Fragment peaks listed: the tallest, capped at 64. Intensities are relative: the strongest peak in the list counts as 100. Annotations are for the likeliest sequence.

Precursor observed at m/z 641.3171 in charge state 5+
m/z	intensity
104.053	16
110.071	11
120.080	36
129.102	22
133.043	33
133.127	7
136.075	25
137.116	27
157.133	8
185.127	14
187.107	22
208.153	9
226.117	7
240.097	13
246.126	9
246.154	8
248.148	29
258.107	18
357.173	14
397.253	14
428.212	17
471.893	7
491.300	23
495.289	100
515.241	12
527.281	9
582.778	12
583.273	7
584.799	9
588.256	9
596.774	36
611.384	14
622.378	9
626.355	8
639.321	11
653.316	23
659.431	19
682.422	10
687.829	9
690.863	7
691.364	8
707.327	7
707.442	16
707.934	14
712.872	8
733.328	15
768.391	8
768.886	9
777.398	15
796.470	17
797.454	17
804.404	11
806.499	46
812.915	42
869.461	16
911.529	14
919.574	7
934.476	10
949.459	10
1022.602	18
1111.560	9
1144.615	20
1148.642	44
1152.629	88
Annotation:
  812.915 y(15)++
  596.774 b(10)++
  133.043 immonium C(cam)
  136.075 immonium Y
  653.316 b(11)++
  129.102 y(1)-H2O
  258.107 internal AGE
  428.212 internal IAEN
  797.454 y(7)
  869.461 y(16)++
  777.398 y(14)++
  733.328 b(12)++
  611.384 y(5)
  397.253 y(3)
  240.097 internal AGE-H2O
  515.241 b(9)++
  804.404 y(15)-NH3++
  110.071 immonium H
  682.422 y(6)
  949.459 y(17)++
  588.256 b(10)-NH3++
  768.886 y(14)-NH3++
  1111.560 y(10)
  768.391 y(20)+++
  712.872 y(13)++
Ranking:
  KVDKNDEAEYIC(cam)IAENKAGEQDATIHLK [90%]
Elemental formula: C136H220N38O49S; Bond coverage: 13 of 27; Taxon: Homo sapiens; Order taken from the database: K1-A8, N16-A18, G19-Q21, T24-I25, H26-K28

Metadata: Origin (species): Homo sapiens. Sample details: extract: whole proteome; method: triplex SILAC (light/medium/heavy), basic reversed-phase fractionation, Q Exactive; silac mix: light lenalidomide 1 uM, medium lenalidomide 10 uM, heavy DMSO; fraction: 17. Enzyme: trypsin. MS/MS fragmentation: HCD.